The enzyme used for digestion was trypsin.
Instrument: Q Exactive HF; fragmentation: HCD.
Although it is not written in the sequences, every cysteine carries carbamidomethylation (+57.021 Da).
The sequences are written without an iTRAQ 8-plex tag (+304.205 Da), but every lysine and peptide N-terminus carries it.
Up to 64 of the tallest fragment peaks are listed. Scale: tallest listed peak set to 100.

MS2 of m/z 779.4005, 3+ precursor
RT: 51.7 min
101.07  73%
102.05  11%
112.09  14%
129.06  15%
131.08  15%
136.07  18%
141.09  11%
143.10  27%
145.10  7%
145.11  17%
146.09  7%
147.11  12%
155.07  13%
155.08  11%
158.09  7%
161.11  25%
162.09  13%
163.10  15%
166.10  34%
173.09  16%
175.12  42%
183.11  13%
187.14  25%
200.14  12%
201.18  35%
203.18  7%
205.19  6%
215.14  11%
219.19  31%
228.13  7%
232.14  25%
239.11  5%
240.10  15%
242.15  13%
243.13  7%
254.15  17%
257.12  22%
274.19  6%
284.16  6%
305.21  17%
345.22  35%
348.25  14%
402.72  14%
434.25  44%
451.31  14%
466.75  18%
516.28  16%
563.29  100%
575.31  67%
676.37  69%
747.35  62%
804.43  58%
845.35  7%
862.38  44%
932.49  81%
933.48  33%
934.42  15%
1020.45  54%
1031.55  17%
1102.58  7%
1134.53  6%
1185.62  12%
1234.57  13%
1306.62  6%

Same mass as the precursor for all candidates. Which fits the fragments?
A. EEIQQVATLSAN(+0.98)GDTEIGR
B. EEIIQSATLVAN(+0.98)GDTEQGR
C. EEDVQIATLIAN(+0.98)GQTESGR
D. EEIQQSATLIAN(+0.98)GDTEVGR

A, namely EEIQQVATLSAN(+0.98)GDTEIGR. Matched b and y ions by option: 14 for A, 5 for B, 4 for C and 7 for D.

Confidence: high
Peak labels:
563.29  b2+
932.49  b5+
101.07  Q immonium
676.37  b3+
575.31  y5+
747.35  y7+
804.43  b4+
1020.45  y10+
862.38  y8+
434.25  b1+
175.12  y1+
345.22  y3+
232.14  y2+
187.14  internal TL-CO
257.12  internal QQ
305.21  tag ion
1031.55  b6+
173.09  internal AT
112.09  R-NH3 immonium
242.15  internal IQ
1234.57  y12+
1185.62  b8-H2O+
200.14  internal QV-CO
102.05  E immonium
215.14  internal TL
155.08  internal AT-H2O
158.09  y1-NH3+
243.13  internal EI
845.35  y8-NH3+
228.13  internal QV
1102.58  b7+